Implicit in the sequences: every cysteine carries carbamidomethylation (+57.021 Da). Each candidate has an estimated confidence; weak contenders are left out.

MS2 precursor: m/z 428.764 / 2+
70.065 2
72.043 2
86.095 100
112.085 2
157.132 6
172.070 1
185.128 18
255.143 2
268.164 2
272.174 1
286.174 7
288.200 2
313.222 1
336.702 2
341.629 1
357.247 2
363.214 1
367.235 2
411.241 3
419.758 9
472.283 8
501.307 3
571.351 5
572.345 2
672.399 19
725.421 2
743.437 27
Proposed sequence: LTVASLPR - about even; LTAVSLPR - less likely
Precursor neutral mass: 855.513 Da
What each peak is, taking the likeliest candidate: 272.17: y2 +PR, 743.44: y7, 472.28: b5, 255.14: y2-17, 725.42: y7-18, 363.21: y7-18(2+), 367.24: b4-18, 419.76: p-18(2+), 70.07: Imm-P, 86.10: Imm-L/I

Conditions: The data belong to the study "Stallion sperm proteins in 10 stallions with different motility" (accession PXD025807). Species of origin: Equus caballus. Sample conditions: material: spermatozoa; method: reversed-phase UHPLC, positive ESI, Q-TOF, auto MS/MS, label-free. Protein cleavage by trypsin. For these spectra the fragmentation method was CID.